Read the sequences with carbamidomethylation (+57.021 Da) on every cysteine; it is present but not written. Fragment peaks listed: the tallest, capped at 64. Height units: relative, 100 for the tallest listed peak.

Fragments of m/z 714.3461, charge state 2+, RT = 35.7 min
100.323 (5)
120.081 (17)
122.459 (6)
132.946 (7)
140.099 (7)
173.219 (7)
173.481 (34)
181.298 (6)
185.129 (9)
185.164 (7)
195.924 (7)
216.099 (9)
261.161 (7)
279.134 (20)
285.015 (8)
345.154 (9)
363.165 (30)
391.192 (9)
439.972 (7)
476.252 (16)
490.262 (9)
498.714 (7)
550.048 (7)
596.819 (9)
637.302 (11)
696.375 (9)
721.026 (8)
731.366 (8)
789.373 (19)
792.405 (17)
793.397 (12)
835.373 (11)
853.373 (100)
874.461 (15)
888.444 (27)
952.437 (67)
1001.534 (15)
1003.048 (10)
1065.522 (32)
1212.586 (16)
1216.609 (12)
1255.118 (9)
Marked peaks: immonium F = 120.081, b2 = 216.099, internal FL = 261.161, b3-H2O = 345.154, b3 = 363.165, y3 = 391.192, b4 = 476.252, y4 = 490.262, y5 = 637.302, y7-CH4SO = 789.373, y7-H2O = 835.373, y7 = 853.373, y8-CH4SO = 888.444, y8 = 952.437, y9 = 1065.522, y10 = 1212.586
Proposed peptide: NTFLVSEM[Oxidation]VSER [0.99]
Modifications: oxidation on M8
Formula: C60H98N16O22S
Cleavages seen: 7 of 11
Protein: Nucleosome assembly protein Nap2 (nap2, B6JX16)
Protein positions: 176-187
Observed mass: 1426.678 Da

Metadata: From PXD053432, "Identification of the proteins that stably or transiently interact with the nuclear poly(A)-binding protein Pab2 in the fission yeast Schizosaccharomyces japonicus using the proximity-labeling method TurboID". Organism of origin: Schizosaccharomyces japonicus. The sample: material: vegetative cells; genotype: Pab2-TurboID fusion; treatment: bait: Pab2-TurboID proximity labeling; extract: streptavidin enrichment of biotinylated proteins. The digestion used trypsin. Note that the data were acquired on Orbitrap Fusion with HCD fragmentation.